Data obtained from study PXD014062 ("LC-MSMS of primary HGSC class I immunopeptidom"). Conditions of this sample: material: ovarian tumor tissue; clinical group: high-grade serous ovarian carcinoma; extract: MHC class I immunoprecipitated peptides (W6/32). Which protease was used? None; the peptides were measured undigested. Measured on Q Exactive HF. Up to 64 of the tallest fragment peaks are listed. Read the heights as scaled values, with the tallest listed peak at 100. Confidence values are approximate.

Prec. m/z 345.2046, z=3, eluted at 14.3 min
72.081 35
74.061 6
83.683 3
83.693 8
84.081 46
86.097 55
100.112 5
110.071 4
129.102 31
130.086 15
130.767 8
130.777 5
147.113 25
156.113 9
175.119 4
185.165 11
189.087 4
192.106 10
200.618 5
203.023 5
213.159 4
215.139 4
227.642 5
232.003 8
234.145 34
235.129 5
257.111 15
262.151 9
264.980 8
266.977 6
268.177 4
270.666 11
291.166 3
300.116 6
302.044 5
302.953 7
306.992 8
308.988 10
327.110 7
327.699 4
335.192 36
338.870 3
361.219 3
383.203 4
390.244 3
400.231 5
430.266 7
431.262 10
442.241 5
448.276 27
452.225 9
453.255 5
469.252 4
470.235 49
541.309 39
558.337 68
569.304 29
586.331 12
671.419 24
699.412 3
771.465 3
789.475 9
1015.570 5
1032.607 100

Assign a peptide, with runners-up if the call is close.
KRDSVLTSK, 99%

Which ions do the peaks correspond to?
V immonium = 72.08 | y1^2+ = 74.06 | K-NH3 immonium = 84.08 | L/I immonium = 86.10 | y1-H2O = 129.10 | y1-NH3 = 130.09 | y1 = 147.11 | internal VL-CO = 185.17 | internal TS = 189.09 | b3-NH3^2+ = 192.11 | b3^2+ = 200.62 | internal VL = 213.16 | internal LT = 215.14 | y2 = 234.15 | b4-H2O^2+ = 235.13 | b2-NH3 = 268.18 | y3 = 335.19 | b3-NH3 = 383.20 | b3 = 400.23 | y4-H2O = 430.27 | y4 = 448.28 | y8^2+ = 453.26 | b4-H2O = 469.25 | b4-NH3 = 470.24 | a5 = 558.34 | b5-NH3 = 569.30 | b5 = 586.33 | a6 = 671.42 | b6 = 699.41

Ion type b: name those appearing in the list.
b3, b5 and b6.

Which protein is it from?
DnaJ homolog subfamily C member 8 (DNAJC8, O75937), residues 32 to 40.

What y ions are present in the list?
y1, y2, y3, y4 and y8.

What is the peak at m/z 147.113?
m/z 147.113 = y1; the last residue (K), charge 1+.